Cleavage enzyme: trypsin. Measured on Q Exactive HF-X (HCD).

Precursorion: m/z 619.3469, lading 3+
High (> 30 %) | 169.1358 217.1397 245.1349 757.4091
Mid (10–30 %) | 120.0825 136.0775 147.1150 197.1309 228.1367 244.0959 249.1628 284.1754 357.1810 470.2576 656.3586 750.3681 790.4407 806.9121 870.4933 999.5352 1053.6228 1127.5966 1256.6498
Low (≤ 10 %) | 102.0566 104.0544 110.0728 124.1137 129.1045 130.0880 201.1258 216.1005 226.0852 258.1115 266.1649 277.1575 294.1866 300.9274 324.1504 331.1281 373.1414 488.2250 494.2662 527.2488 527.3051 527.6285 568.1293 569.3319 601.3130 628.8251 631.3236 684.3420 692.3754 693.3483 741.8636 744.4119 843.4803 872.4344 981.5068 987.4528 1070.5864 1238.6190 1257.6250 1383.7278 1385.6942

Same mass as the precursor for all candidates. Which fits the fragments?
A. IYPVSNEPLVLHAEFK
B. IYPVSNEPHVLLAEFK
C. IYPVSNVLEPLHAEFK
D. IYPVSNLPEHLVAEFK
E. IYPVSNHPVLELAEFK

The peptide is IYPVSNEPLVLHAEFK (A).

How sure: 0.99
Labelled peaks: y1 +K 147.1150, y2 +F 294.1866, y4 +AE 494.2662, y5 +H 631.3236, y6 +L 744.4119, y7 +V 843.4803, y9 +PL 1053.6228, y9++ 527.3051, y12 +SNE 1383.7278, y12++ 692.3754, y14++ +PV 790.4407, b2 +IY 277.1575, y1-H2O 129.1045, y1-NH3 130.0880, b6-H2O 656.3586, a2 249.1628, int(SNE) 331.1281, int(PVSNE) 527.2488, imm E 102.0566, imm H 110.0728, imm F 120.0825, imm Y 136.0775